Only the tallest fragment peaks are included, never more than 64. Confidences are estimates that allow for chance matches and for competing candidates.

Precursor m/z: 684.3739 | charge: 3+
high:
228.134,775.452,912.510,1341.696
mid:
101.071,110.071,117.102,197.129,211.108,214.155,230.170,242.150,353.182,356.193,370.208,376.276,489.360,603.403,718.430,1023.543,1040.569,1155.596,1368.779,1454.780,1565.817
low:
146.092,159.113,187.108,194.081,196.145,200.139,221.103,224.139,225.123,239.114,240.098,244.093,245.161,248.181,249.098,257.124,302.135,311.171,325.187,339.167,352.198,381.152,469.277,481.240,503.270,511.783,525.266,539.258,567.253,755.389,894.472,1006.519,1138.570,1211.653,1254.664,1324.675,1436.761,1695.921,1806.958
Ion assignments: 101.071 Q immonium, 110.071 H immonium, 159.113 int SV-CO, 187.108 int SV, 200.139 a2, 211.108 b2-NH3, 214.155 int QL-CO, 228.134 b2, 230.170 tag ion, 242.150 int QL, 244.093 int DQ, 257.124 int QQ, 302.135 int SVD, 339.167 b3-NH3, 356.193 b3, 370.208 int QQL, 376.276 y1, 381.152 int DQH, 469.277 b4, 489.360 y2, 511.783 y7-H2O 2+, 603.403 y3, 718.430 y4, 775.452 y5, 912.510 y6, 1023.543 y7-NH3, 1040.569 y7, 1138.570 y8-NH3, 1155.596 y8, 1254.664 y9, 1324.675 y10-NH3, 1341.696 y10, 1436.761 y11-H2O, 1454.780 y11, 1565.817 y12-NH3, 1695.921 y13, 1806.958 y14-NH3
Candidates: {"VQQLQISVDQHGDNLK[TMT6plex]": 0.99}
Calculated monoisotopic mass: 2050.1010 Da; Backbone bonds with an ion: 14 of 15; Measured neutral mass: 2050.100 Da; Residues whose order the peaks leave open: V1-Q2

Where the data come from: Sample source (organism): Homo sapiens. Sample details: material: esophageal biopsy; multiplexed: Barrett's esophagus, paired adjacent normal and non-Barrett's control biopsies. The protein sample was treated with trypsin for digestion. Run on Q Exactive HF-X. Peaks come from MaxQuant's processed lists, in which most multiply charged fragments are given as 1+.